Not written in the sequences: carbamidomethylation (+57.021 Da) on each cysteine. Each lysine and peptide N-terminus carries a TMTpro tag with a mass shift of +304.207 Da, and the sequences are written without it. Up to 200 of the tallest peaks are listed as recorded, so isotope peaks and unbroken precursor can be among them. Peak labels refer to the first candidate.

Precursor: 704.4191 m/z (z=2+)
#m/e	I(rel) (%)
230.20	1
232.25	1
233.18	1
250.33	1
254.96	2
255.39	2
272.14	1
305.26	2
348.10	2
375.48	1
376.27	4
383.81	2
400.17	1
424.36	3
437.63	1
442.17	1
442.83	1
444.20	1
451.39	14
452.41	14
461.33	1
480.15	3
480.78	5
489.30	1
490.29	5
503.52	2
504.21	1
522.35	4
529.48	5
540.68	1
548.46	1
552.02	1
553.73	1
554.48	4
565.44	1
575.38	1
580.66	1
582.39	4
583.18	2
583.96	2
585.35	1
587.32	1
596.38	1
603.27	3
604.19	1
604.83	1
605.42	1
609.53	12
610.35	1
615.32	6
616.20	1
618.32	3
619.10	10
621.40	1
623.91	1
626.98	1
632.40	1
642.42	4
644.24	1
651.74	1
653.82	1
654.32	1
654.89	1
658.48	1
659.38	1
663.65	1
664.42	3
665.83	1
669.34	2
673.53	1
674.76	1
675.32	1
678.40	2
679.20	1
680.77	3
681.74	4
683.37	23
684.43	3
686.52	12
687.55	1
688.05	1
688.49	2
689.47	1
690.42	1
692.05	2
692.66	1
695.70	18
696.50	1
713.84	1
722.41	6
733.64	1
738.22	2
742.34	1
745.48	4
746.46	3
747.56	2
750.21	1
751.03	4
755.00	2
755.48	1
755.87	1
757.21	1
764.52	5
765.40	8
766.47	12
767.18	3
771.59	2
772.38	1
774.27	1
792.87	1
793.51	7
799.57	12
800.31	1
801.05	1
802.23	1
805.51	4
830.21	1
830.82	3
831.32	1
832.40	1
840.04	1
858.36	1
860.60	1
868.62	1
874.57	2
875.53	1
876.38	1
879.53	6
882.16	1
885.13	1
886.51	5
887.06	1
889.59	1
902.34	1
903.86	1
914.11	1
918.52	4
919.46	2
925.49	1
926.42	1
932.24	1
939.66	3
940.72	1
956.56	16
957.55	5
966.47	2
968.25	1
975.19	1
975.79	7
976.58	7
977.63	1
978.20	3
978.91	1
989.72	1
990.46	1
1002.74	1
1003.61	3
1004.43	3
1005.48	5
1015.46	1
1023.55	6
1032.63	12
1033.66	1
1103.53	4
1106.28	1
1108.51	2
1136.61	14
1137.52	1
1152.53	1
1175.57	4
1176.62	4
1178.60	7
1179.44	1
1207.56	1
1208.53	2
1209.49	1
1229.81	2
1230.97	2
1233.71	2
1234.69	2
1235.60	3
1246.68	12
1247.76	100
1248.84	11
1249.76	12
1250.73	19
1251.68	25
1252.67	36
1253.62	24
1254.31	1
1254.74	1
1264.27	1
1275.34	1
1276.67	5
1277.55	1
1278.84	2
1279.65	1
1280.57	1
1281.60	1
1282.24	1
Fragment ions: 529.48 is y5 | 642.42 is y6 | 805.51 is y7 | 918.52 is y8 | 1032.63 is y9 | 376.27 is b1 | 490.29 is b2 | 603.27 is b3 | 766.47 is b4 | 879.53 is b5 | 966.47 is b6 | 1023.55 is b7 | 1136.61 is b8 | 1233.71 is b9 | 424.36 is y4-H2O | 695.70 is p-H2O 2+ | 604.19 is b3 iso1 | 919.46 is y8 iso1 | 1033.66 is y9 iso1 | 1137.52 is b8 iso1
Proposed peptide: ANLYISGLPR [0.90]
Modified residues: only the fixed ones
Matched intensity: 15%
Backbone bonds with an ion: 9 of 9
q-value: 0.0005
Protein match: ELAV-like protein 1 (Elavl1, P70372)
Residues: 106-115
Residues whose order the peaks leave open: none

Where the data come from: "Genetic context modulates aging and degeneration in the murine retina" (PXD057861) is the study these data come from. Sample origin: Mus musculus. Half retinas extracted in methanol:acetonitrile:water, protein pellets resolubilized, reduced, alkylated, trypsin digested, C18 cleaned, TMTpro 16-plex labelled with pooled carrier; nanoLC 180 min on Orbitrap Eclipse with FAIMS, SPS MS3 real-time search, positive mode. The sample: material: retina; mixed conditions: nine mouse strains at 4, 12 and 18 months, both sexes, plus pooled carrier channel. Digestion protease: trypsin. How were the spectra acquired? On Orbitrap Eclipse, using CID. Low-resolution MS/MS; allow 0.5 m/z on fragment masses.